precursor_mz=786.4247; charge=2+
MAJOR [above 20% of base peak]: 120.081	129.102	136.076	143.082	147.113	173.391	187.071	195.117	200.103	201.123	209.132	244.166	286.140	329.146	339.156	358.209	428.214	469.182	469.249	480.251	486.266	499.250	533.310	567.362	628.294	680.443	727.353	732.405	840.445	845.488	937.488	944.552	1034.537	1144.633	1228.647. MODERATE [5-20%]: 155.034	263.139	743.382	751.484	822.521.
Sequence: [+43.0058]-VGEVAEVIFVGANPK
ID confidence: 0.90
Not ruled out: none
Modifications: carbamylation on the N-terminus
Theoretical neutral mass: 1570.8355 Da
Backbone bonds with an ion: 12 of 14
Precursor neutral mass: 1570.835 Da
Residues whose order the peaks leave open: F9-V10, G11-A12
Ion assignments: b3 at 329.146; b4 at 428.214; y8 at 845.488; y7 at 732.405; imm(F) at 120.081; y11 at 1144.633; internal GEV at 286.140; b5 at 499.250; y5 at 486.266; y9 at 944.552; internal GE at 187.071; y2 at 244.166; b6 at 628.294; b8 at 840.445; y1 at 147.113; y1-H2O at 129.102; y3 at 358.209; b2 at 200.103; b1 at 143.082

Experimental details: Label-free metaproteomics of stool microbes from healthy volunteers and ulcerative colitis patients, run in parallel with 16S rRNA sequencing, to find proteins differing between the groups. A subset of samples was also enriched with a biotinylated fluorophosphonate probe to profile active serine hydrolases. Sample details: organism: human gut microbiota; material: fecal microbes (stool). Proteolytic enzyme: trypsin. How were the spectra acquired? On Orbitrap Fusion, using HCD.